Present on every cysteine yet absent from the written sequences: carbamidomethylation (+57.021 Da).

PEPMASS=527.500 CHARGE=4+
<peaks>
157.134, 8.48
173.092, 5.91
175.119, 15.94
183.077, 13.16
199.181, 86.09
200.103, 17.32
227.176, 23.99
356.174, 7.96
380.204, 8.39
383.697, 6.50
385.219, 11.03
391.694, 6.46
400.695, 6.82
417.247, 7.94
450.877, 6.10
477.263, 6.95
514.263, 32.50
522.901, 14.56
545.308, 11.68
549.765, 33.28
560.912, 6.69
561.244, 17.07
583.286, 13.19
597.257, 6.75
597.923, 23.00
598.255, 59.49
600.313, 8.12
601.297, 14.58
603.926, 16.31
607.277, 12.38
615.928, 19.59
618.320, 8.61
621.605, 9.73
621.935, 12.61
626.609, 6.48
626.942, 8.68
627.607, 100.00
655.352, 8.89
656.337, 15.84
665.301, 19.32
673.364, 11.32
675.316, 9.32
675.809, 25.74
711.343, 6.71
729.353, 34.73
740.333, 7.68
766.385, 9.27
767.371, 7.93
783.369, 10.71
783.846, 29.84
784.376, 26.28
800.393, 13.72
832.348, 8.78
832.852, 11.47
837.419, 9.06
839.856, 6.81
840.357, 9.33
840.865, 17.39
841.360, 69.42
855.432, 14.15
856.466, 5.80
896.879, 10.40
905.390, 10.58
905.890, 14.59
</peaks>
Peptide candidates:
#1 LLAQDSEHN[Deamidated]HSDRNWQR	98%
Modifications: deamidation on N9 | Molecular formula: C87H131N31O31 | Calculated monoisotopic mass: 2105.9627 Da | Intensity explained: 51% | Bonds covered: 11 of 16 | Protein's organism: Homo sapiens | Order taken from the database: H10-D12, R13-Q16
Annotation: [(175.119, "y1 +R"), (380.204, "y5²⁺"), (549.765, "y8²⁺ +HSD"), (607.277, "y9²⁺ +N[Deamidated]"), (675.809, "y10²⁺ +H"), (450.877, "y10³⁺"), (740.333, "y11²⁺ +E"), (783.846, "y12²⁺ +S"), (522.901, "y12³⁺"), (841.360, "y13²⁺ +D"), (561.244, "y13³⁺"), (905.390, "y14²⁺ +Q"), (603.926, "y14³⁺"), (627.607, "y15³⁺ +A"), (665.301, "y16³⁺ +L"), (227.176, "b2 +LL"), (832.348, "y13-H2O²⁺"), (832.852, "y13-NH3²⁺"), (896.879, "y14-NH3²⁺"), (199.181, "a2"), (200.103, "internal AQ"), (905.890, "y14²⁺ M+1")]

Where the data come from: Organism(s): Homo sapiens. The sample was digested using trypsin. Note that fragmentation was by HCD.